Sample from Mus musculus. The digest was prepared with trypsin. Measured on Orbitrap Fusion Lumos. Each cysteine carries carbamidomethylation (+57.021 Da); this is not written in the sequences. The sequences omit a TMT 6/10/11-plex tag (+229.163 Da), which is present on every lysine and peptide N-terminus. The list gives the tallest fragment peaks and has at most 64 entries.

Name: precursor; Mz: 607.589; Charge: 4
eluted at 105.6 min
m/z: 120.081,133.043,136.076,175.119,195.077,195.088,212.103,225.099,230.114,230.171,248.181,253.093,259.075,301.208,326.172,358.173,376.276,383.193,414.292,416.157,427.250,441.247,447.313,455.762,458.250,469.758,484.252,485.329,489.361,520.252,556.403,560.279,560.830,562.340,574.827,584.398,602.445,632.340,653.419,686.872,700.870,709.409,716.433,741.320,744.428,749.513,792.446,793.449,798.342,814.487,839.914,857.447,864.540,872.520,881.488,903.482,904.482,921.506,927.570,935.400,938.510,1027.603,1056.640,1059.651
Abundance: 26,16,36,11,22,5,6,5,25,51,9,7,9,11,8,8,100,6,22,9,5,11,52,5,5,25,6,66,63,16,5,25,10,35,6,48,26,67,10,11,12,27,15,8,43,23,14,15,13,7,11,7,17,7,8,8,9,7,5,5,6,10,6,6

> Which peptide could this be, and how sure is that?
ALAVCHGPLDHYDFLIK, probability 99%

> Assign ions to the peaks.
120.081 imm F | 133.043 imm C(cam) | 136.076 imm Y | 195.088 int. HG | 225.099 int. DH-CO | 230.171 cleaved tag | 253.093 int. DH | 301.208 b1 | 326.172 int. PLD | 376.276 y1 | 383.193 int. GPLD | 414.292 b2 | 416.157 int. DHY | 441.247 b6++ | 469.758 b7++ | 485.329 b3 | 489.361 y2 | 556.403 a4 | 560.279 b13+++ | 574.827 b9++ | 584.398 b4 | 602.445 y3 | 632.340 b10++ | 700.870 b11++ | 716.433 a5 | 741.320 int. PLDHYD | 744.428 b5 | 749.513 y4 | 839.914 b13++ | 864.540 y5 | 881.488 b6 | 938.510 b7 | 1027.603 y6

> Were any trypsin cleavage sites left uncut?
Missed sites: 0.